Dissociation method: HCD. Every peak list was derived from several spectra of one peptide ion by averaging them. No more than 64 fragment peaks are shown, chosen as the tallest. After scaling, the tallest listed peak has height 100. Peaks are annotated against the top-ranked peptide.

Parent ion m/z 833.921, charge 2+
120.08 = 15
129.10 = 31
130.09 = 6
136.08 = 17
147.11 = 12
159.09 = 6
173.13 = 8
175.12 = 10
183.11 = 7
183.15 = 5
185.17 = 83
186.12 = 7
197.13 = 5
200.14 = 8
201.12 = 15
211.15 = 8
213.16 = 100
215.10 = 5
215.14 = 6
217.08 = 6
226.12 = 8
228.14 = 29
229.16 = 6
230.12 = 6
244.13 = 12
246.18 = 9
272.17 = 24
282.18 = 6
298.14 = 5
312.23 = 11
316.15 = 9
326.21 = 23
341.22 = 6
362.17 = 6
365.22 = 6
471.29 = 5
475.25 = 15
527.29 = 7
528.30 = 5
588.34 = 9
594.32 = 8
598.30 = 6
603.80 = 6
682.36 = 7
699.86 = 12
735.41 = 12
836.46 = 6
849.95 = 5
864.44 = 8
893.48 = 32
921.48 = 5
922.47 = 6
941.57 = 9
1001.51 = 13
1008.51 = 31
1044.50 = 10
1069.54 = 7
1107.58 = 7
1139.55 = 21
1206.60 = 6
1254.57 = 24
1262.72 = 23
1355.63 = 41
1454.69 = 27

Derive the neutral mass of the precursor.
The calculation (m/z − 1.00728) × 2 returns 1665.827 Da.

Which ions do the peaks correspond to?
147.11 y1, 246.18 y2, 475.25 y4, 588.34 y5, 735.41 y6, 836.46 y7, 893.48 y8, 1008.51 y9, 1139.55 y10, 1254.57 y11, 1355.63 y12, 1454.69 y13, 213.16 b2, 312.23 b3, 129.10 y1-H2O, 130.09 y1-NH3, 229.16 y2-NH3, 185.17 a2, 173.13 internal VT-CO, 183.11 internal VT-H2O, 200.14 internal LN-CO, 201.12 internal VT, 215.10 internal DV, 217.08 internal TD, 228.14 internal LN, 298.14 internal VTD-H2O, 316.15 internal VTD, 120.08 imm. F

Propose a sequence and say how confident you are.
{"VIVTDMDGTFLNDVK": "firm"}